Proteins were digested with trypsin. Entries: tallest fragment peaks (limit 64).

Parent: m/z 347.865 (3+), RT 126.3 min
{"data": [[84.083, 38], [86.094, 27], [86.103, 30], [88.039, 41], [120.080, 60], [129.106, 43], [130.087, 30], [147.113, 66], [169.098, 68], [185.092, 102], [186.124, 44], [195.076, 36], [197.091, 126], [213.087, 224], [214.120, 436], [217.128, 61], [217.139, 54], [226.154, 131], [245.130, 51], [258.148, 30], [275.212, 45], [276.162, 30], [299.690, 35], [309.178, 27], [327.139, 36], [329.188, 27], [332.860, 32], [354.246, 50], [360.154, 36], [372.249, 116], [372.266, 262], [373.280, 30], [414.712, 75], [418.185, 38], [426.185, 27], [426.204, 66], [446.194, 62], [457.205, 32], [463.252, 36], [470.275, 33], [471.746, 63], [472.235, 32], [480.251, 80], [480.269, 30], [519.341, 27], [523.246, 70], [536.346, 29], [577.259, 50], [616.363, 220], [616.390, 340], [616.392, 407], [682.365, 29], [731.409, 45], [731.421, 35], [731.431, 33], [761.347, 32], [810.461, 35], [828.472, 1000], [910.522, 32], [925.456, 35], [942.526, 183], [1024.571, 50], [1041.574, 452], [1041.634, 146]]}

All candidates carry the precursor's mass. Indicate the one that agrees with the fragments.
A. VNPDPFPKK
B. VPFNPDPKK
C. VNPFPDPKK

A - VNPDPFPKK. Match counts for b and y ions: 12 for A, 5 for B and 8 for C.

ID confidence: high
Peak assignments: 147.113 (y(1)), 275.212 (y(2)), 372.266 (y(3)), 519.341 (y(4)), 616.390 (y(5)), 731.409 (y(6)), 828.472 (y(7)), 942.526 (y(8)), 471.746 (y(8)²⁺), 214.120 (b(2)), 426.204 (b(4)), 523.246 (b(5)), 129.106 (y(1)-H2O), 130.087 (y(1)-NH3), 810.461 (y(7)-H2O), 925.456 (y(8)-NH3), 463.252 (y(8)-NH3²⁺), 197.091 (b(2)-NH3), 186.124 (a(2)), 1041.574 (prec), 185.092 (internal-PD-CO), 213.087 (internal-PD), 217.139 (internal-PF-CO), 226.154 (internal-PK), 245.130 (internal-PF), 327.139 (internal-NPD), 360.154 (internal-DPF), 470.275 (internal-PFPK), 682.365 (internal-PDPFPK), 84.083 (imm K-NH3), 88.039 (imm D), 120.080 (imm F)